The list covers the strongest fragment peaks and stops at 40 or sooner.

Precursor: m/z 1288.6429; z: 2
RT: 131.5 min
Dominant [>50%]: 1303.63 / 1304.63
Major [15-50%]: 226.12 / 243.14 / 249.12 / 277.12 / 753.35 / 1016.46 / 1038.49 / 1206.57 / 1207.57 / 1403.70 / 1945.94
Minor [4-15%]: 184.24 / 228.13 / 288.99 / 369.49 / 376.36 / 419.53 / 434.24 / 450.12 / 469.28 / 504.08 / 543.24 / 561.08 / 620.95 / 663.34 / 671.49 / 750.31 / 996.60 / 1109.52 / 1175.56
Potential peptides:
* EFLNKPAATSDVPPAPAGFDFDAAK (60%)
* anything else (40%)
Peaks accounted for: y10+ = 1038.49, y11+ +A = 1109.52, y12+ +P = 1206.57, y13+ +P = 1303.63, b2+ +EF = 277.12, a2+ = 249.12, int PAG = 226.12, int PPAPA = 434.24, int PAATSD = 543.24, y12+ iso1 = 1207.57, y13+ iso1 = 1304.63

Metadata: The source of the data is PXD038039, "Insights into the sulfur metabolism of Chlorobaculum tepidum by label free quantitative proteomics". Source organism: Chlorobaculum tepidum TLS. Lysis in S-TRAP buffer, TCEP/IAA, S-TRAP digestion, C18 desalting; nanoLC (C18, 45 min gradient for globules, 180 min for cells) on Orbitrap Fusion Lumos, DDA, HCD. Digestion was done with trypsin. Fragment ions were generated by HCD.